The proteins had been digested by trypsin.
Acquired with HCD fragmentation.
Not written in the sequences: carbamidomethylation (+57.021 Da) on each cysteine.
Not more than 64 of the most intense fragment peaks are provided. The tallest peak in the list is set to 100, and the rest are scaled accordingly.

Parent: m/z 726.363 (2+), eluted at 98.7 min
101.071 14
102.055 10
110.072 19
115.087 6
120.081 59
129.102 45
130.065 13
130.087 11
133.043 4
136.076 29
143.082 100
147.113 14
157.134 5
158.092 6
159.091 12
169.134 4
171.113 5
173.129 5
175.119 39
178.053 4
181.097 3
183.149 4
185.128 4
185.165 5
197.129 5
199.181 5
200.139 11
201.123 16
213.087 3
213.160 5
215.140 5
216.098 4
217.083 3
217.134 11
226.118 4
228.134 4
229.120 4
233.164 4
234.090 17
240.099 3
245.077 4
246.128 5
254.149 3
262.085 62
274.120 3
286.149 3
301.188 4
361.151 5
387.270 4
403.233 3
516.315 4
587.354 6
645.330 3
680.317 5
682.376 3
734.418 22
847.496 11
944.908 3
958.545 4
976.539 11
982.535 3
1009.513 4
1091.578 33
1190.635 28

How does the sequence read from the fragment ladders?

Precursor m/z = 726.363, charge = 2+, neutral mass = 1450.711 Da.

y series (read from the C-terminus; start 19.018, water plus a proton):
y1 175.119: +156.101 = R
y3 387.270: +212.151 = a mass that would fit L/I + V
y4 516.315: +129.045 = E
y5 587.354: +71.039 = A
y6 734.418: +147.064 = F
y7 847.496: +113.078 = L/I
y8 976.539: +129.043 = E
y9 1091.578: +115.039 = D
y10 1190.635: +99.057 = V
Last y ion to whole peptide (MH+): 261.08 = a mass that would fit C(+57.02) + T, or M(+15.99) + N

b series, reading in from the N-terminus, initial value a proton (1.007):
b2 262.085: +261.078 = a mass that would fit C(+57.02) + T, or M(+15.99) + N
b3 361.151: +99.066 = V

These singly charged ions give only part of the sequence: <261.078>VDELFAE<212.151>R. Leu and Ile weigh the same, so both are written L.

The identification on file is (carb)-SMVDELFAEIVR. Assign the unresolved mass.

261.078: (carb)-SM, 261.078 by calculation
212.151: IV, 212.152 by calculation
The peptide's calculated mass is 1450.713 Da.

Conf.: 99%
Peak labels: Imm-E (102.055) | Imm-F (120.081) | y1-NH3 (158.092) | y1 (175.119) | internal IV-CO (185.165) | internal IV (213.160) | internal DE-CO (217.083) | a2 (234.090) | internal DE (245.077) | b2 (262.085) | b3 (361.151) | y3 (387.270) | y4 (516.315) | y5 (587.354) | y6 (734.418) | y7 (847.496) | y8-H2O (958.545) | y8 (976.539) | y9 (1091.578) | y10 (1190.635)